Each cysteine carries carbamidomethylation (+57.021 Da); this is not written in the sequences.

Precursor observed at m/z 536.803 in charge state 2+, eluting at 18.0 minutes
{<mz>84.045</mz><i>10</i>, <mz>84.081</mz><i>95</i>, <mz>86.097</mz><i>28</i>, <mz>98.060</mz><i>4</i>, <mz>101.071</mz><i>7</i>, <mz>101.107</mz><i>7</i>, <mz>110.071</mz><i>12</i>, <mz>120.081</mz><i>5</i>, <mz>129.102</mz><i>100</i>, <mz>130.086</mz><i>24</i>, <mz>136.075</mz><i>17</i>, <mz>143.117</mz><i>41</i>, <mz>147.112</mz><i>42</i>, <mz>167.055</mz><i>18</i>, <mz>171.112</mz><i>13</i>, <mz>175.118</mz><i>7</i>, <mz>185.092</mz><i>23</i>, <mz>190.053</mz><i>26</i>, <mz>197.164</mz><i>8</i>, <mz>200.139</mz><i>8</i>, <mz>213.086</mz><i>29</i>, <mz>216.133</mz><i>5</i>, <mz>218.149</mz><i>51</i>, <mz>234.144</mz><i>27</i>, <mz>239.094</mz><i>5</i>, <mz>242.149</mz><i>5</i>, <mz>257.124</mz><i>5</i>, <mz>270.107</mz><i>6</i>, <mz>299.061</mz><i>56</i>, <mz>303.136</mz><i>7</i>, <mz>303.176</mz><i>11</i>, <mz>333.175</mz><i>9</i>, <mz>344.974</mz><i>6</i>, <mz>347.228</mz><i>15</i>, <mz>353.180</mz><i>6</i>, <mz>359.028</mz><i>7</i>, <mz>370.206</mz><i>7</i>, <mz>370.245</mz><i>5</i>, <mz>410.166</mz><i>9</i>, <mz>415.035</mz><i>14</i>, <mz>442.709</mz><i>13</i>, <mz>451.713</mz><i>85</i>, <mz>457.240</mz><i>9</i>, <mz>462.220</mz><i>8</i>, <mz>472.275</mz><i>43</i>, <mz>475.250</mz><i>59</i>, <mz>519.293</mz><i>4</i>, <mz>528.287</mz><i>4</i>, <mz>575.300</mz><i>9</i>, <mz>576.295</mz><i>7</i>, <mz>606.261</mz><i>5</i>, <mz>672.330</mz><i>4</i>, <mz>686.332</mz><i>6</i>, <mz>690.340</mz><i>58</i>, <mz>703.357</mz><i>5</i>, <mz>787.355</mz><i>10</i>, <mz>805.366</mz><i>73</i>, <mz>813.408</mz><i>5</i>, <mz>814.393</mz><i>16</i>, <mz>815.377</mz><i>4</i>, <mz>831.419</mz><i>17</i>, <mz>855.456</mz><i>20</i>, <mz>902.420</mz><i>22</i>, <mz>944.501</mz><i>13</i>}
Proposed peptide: KLQQIEDAK
P(correct): 99%
Chemical formula: C46H81N13O16 | Matched intensity: 39% | Backbone bonds with an ion: 8 of 8 | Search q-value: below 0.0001 | Precursor neutral mass: 1071.591 Da | Residues whose order the peaks leave open: none
Fragment assignments: 147.112: y1; 218.149: y2; 333.175: y3; 462.220: y4; 575.300: y5; 703.357: y6; 831.419: y7; 944.501: y8; 370.245: b3; 855.456: b7; 129.102: y1-H2O; 130.086: y1-NH3; 200.139: y2-H2O; 686.332: y6-NH3; 813.408: y7-H2O; 814.393: y7-NH3; 101.107: a1; 528.287: parent-NH3++; 370.206: internal LQQ; 84.045: immonium E-H2O; 84.081: immonium K-NH3; 86.097: immonium L/I; 101.071: immonium Q

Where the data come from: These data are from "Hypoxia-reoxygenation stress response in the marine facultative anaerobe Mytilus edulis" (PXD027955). Source species: Mytilus edulis. Peptides were produced with trypsin as the protease. Measured on Q Exactive.